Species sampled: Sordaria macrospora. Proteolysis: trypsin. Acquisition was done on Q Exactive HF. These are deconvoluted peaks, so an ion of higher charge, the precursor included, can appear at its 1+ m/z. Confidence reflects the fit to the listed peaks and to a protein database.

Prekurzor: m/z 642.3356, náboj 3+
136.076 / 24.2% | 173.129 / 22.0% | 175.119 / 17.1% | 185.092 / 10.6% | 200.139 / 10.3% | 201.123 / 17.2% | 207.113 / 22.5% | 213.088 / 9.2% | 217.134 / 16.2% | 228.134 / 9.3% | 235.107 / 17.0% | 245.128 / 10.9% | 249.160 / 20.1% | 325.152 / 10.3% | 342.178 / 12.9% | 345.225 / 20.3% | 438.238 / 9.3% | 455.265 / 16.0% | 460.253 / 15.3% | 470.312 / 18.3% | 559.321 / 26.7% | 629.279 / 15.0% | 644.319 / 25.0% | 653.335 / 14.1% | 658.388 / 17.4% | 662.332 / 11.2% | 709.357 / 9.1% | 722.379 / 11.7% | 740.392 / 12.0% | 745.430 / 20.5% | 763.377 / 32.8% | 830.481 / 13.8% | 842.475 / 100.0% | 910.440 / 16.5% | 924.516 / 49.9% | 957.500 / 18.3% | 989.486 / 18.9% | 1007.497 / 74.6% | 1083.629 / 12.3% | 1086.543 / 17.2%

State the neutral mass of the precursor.
The calculation (m/z − 1.00728) × 3 returns 1923.985 Da.

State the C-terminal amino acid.
Arginine (R)

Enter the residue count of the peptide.
It has 18 residues.

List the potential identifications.
1. QVNIPSTVEDPSVVDVAR (prob. 0.99)

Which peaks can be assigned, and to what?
{"173.129": "internal-TV-CO", "175.119": "y1", "185.092": "internal-PS", "200.139": "a2", "201.123": "internal-TV", "213.088": "internal-DP", "228.134": "b2", "325.152": "b3-NH3", "342.178": "b3", "345.225": "y3", "438.238": "b4-NH3", "455.265": "b4", "460.253": "y4", "559.321": "y5", "629.279": "internal-PSTVED", "658.388": "y6", "722.379": "b7-H2O", "740.392": "b7", "745.430": "y7", "842.475": "y8", "957.500": "y9", "1086.543": "y10"}

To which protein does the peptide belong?
Uncharacterized protein (SMACR_06580, A0A8S8ZPQ5), residues 651 to 668.

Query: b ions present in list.
b2, b3, b4 and b7.

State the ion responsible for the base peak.
m/z 842.475 = y8; the last 8 residues (PSVVDVAR), charge 1+.